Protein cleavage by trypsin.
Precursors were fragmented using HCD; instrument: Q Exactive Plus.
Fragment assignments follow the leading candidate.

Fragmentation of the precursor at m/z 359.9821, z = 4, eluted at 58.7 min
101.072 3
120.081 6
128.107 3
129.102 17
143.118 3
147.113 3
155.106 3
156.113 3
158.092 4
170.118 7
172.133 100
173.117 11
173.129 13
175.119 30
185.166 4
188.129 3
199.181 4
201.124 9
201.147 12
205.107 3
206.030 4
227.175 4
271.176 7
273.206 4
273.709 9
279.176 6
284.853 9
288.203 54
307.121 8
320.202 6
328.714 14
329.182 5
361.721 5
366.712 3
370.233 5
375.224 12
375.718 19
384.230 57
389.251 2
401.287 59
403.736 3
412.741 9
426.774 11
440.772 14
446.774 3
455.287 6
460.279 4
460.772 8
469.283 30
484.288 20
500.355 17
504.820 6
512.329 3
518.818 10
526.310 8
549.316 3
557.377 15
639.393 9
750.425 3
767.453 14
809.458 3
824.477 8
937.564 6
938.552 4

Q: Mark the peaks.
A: 175.119 [y1], 288.203 [y2], 401.287 [y3], 201.147 [y3++], 500.355 [y4], 557.377 [y5], 639.393 [b6], 320.202 [b6++], 767.453 [b7], 384.230 [b7++], 440.772 [b8++], 937.564 [b9], 469.283 [b9++], 518.818 [b10++], 158.092 [y1-NH3], 271.176 [y2-NH3], 750.425 [b7-NH3], 375.224 [b7-H2O++], 375.718 [b7-NH3++], 460.279 [b9-H2O++], 460.772 [b9-NH3++], 199.181 [internal IL-CO], 227.175 [internal IL], 329.182 [internal SQI], 101.072 [imm. Q]

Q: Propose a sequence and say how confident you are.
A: KGLRPSQIGVILR - very high

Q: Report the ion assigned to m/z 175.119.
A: That's y1 at m/z 175.119, in other words the last residue (R), charge 1+.

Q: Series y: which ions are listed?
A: y1, y2, y3, y4 and y5.

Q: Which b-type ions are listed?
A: b6, b7, b8, b9 and b10.

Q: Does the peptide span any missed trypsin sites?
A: Missed sites: 1, after K1.